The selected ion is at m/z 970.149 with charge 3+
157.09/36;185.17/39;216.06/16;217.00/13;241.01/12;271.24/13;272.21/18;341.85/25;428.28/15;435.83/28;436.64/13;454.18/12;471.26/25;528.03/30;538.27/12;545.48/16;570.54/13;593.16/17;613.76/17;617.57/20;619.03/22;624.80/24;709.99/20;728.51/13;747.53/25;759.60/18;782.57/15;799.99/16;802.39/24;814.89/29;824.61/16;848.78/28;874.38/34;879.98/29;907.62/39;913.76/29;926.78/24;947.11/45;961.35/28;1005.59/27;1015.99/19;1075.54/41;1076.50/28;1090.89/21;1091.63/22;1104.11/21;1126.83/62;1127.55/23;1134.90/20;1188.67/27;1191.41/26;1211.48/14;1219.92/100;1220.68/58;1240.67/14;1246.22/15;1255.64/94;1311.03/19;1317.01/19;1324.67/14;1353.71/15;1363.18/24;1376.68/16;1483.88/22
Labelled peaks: a2 = 157.09, b2 = 185.17, b3 = 272.21, b5-NH3 = 454.18, b5 = 471.26, b6 = 528.03, y10++ = 538.27, b8 = 728.51, y7 = 747.53, b17-H2O++ = 802.39, y26+++ = 879.98, y17++ = 907.62, y10 = 1075.54, y21++ = 1090.89, y22++ = 1126.83, y11 = 1188.67, y23++ or b13 = 1191.41, y24++ = 1219.92, y25-H2O++ = 1246.22
First choice: ALSQAGEATAGHPEEATVIQAESQAKEGK
Confidence: 90%
Close rivals: none
Monoisotopic mass: 2907.4210 Da; Cleavages seen: 10 of 28; Protein match: A-kinase anchor protein 5 (Akap5, D3YVF0); Species: Mus musculus; Precursor neutral mass: 2907.425 Da; Stretches of unproven order: A1-L2, Q4-A5, T9-H12, P13-V18, Q20-E22, S23-K29

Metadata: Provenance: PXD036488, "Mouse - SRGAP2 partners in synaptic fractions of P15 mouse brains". The material is from Mus musculus. Sample conditions: strain: Swiss; material: brain synaptic membrane fraction; time: postnatal day 15; extract: co-immunoprecipitation, on-bead tryptic digest. Digestion: trypsin. Instrument: Orbitrap Fusion, HCD. MS2 resolution: low (0.5 m/z tolerance).